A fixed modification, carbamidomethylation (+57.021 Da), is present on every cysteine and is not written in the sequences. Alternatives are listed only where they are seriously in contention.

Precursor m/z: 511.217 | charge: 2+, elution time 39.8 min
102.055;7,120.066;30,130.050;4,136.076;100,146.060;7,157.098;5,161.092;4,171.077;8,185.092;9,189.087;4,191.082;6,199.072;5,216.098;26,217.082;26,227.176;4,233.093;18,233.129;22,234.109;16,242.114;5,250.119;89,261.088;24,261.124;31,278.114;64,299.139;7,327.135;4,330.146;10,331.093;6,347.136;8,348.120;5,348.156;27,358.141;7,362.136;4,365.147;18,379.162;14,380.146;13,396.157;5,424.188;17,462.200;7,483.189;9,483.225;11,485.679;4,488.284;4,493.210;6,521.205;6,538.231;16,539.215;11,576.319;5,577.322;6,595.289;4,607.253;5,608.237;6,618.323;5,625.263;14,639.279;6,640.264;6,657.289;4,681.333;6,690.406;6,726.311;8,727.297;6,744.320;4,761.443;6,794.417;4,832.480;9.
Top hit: NYSPYYNT
Estimated confidence: 0.99
Next best: none
Formula: C47H60N10O16; Theoretical neutral mass: 1020.4189 Da; Backbone bonds with an ion: 6 of 7; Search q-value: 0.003; From protein: Keratin, type I cytoskeletal 9 (KRT9, P35527); Position in protein: 200-207; Species: Homo sapiens; Measured neutral mass: 1020.419 Da; Termini: one end was not made by the enzyme; Order taken from the database: N1-Y2
Peak identities:
102.055;7 "y1-18",120.066;30 "y1",130.050;4 "n/a",136.076;100 "Imm-Y",146.060;7 "n/a",157.098;5 "int(SP-28)",161.092;4 "n/a",171.077;8 "n/a",185.092;9 "int(SP)",189.087;4 "n/a",191.082;6 "n/a",199.072;5 "n/a",216.098;26 "y2-18",217.082;26 "y2-17",227.176;4 "n/a",233.093;18 "n/a",233.129;22 "int(PY-28)",234.109;16 "y2",242.114;5 "n/a",250.119;89 "a2",261.088;24 "b2-17",261.124;31 "int(PY)",278.114;64 "b2",299.139;7 "int(YY-28)",327.135;4 "int(YY)",330.146;10 "int(YSP-18)",331.093;6 "n/a",347.136;8 "b3-18",348.120;5 "b3-17",348.156;27 "int(YSP)",358.141;7 "n/a",362.136;4 "n/a",365.147;18 "b3",379.162;14 "y3-18",380.146;13 "y3-17",396.157;5 "n/a",424.188;17 "int(PYY)",462.200;7 "b4",483.189;9 "n/a",483.225;11 "n/a",485.679;4 "n/a",488.284;4 "n/a",493.210;6 "n/a",521.205;6 "n/a",538.231;16 "int(PYYN)",539.215;11 "n/a",576.319;5 "n/a",577.322;6 "n/a",595.289;4 "n/a",607.253;5 "b5-18",608.237;6 "b5-17",618.323;5 "n/a",625.263;14 "b5",639.279;6 "y5-18",640.264;6 "y5-17",657.289;4 "y5",681.333;6 "n/a",690.406;6 "n/a",726.311;8 "y6-18",727.297;6 "y6-17",744.320;4 "y6",761.443;6 "n/a",794.417;4 "n/a",832.480;9 "n/a".

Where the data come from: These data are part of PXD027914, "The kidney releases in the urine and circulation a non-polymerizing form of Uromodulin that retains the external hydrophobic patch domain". Species sampled: Homo sapiens. Conditions of this sample: method: Orbitrap Fusion Lumos, trypsin digest, EThcD. The digest was prepared with trypsin. For these spectra the fragmentation method was HCD.